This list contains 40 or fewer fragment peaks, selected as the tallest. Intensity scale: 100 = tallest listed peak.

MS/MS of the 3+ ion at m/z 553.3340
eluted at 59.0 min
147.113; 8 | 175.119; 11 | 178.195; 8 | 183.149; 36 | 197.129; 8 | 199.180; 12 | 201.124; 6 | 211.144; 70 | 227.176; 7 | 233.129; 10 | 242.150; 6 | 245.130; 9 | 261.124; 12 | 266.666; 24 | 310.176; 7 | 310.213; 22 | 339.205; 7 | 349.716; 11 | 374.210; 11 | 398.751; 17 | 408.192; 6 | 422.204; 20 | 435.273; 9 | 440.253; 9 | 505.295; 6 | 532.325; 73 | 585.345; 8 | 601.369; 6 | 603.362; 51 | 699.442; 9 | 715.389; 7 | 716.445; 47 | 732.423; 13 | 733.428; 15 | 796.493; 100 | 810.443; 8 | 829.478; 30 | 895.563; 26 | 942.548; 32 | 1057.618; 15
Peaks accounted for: y1 175.12, y3 435.27, y4 532.33, y4++ 266.67, y5 603.36, y6 716.45, y9 1057.62, b5 601.37, b6++ 349.72, b8 942.55, b2-NH3 211.14, b13-H2O++ 733.43, int(II-CO) 199.18, int(II) 227.18, int(PY-CO) 233.13, int(PY) 261.12, int(PYL) 374.21, int(PYLPMI) 715.39
What it could be: {"VKPYLPMIIAPLFR": "99%"}
Formula: C82H132N18O16S
Monoisotopic mass: 1656.9789 Da
Explained intensity: 53%
Source protein: Small subunit processome component 20 homolog (UTP20, O75691)
Protein positions: 2663-2676
Protein's organism: Homo sapiens
Observed mass: 1656.980 Da

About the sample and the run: Sample origin: Homo sapiens. Experimental condition: strain: HEK-293T; material: cells; genotype: Flag-CDK4 overexpression; treatment: anti-Flag immunoprecipitation; time: 48 h after transfection; extract: Flag M2-agarose pull-down, SDS-PAGE. enzyme=trypsin. These are HCD spectra acquired on Orbitrap Fusion Lumos.